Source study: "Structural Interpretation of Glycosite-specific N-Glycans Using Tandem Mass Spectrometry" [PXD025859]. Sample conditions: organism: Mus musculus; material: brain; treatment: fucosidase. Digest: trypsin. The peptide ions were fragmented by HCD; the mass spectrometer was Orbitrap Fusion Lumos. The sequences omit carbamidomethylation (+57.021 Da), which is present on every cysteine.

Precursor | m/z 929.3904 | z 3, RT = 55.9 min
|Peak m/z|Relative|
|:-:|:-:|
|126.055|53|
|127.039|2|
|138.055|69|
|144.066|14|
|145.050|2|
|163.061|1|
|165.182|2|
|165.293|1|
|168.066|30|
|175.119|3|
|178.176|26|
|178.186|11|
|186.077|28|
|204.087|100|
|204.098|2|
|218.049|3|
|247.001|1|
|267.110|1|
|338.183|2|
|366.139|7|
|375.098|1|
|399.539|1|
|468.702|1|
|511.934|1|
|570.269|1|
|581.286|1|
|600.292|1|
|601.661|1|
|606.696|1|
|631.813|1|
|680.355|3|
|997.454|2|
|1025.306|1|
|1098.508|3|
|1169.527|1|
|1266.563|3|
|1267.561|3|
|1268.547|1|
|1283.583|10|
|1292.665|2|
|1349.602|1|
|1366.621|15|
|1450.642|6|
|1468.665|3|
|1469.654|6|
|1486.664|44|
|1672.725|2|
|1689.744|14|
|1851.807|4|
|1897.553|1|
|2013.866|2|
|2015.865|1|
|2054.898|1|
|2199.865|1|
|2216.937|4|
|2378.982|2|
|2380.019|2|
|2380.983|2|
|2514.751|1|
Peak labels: {"138.055": "HexNAc fragment oxonium", "144.066": "HexNAc fragment oxonium", "168.066": "HexNAc-2H2O oxonium", "175.119": "y1", "186.077": "HexNAc-H2O oxonium", "204.087": "HexNAc oxonium", "338.183": "y2", "366.139": "HexHexNAc oxonium", "581.286": "y4", "680.355": "y5", "997.454": "y8", "1098.508": "y9", "1169.527": "y10", "1283.583": "Y0", "1486.664": "Y1", "1689.744": "Y2", "1851.807": "Y3", "2013.866": "Y4"}
Best hit: N(HexNAc5Hex3)ATGMEVGWYR isolated at M+1
Match confidence: 90%
Alternative assignments: none in contention
Mods: an N-glycan of composition HexNAc5Hex3 on N1; Chemical formula: C114H177N21O57S; Monoisotopic mass: 2784.1318 Da; Explained intensity: 66%; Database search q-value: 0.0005; Neutral mass: 2785.149 Da (M+1 peak)